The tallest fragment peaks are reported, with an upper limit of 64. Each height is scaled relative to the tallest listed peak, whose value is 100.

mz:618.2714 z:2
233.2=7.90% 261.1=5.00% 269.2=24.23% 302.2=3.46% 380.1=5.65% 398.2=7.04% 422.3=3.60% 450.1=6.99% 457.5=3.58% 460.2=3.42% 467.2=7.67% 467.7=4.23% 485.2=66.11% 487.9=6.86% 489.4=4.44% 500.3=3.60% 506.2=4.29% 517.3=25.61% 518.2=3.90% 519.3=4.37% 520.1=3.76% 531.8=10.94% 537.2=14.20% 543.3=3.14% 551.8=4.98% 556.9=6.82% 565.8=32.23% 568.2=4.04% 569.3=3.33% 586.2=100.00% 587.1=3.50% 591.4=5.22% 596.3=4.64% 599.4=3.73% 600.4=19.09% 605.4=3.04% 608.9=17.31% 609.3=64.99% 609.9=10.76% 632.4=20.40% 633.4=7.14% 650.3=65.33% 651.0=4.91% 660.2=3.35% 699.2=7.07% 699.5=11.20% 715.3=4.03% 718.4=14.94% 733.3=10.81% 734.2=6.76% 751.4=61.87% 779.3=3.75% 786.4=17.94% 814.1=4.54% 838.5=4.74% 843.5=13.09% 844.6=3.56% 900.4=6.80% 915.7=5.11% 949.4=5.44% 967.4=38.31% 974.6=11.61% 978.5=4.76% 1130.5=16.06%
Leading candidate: STFNSLTSEYS
Est. probability: 99%
Chemical formula: C53H78N12O22
Monoisotopic mass: 1234.5354 Da
Precursor error: -5.8 ppm
Matched intensity: 66%
Protein's organism: Prymnesium parvum
Order not shown by the fragments: S1-F3
Annotated peaks: y2 (269.2), y3 (398.2), y4 (485.2), y5 (586.2), y6 (699.5), y7 (786.4), y8 (900.4), b4 (450.1), b5 (537.2), b6 (650.3), b7 (751.4), b8 (838.5), b9 (967.4), b10 (1130.5), y3-H2O (380.1), y4-H2O (467.2), y5-H2O (568.2), b5-H2O (519.3), b6-H2O (632.4), b7-H2O (733.3), b9-H2O (949.4), a4 (422.3), prec-H2O²⁺ (609.3), y5+i (587.1)

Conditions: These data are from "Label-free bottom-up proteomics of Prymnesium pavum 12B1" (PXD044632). Organism: Prymnesium parvum. Sample details: strain: 12B1; material: lyophilized cell pellet; extract: tryptic peptides (urea/SDS lysate). The protein sample was treated with trypsin for digestion. Tandem mass spectra were obtained on Orbitrap Fusion by means of CID fragmentation. Fragment masses are of low resolution, good to about 0.5 m/z.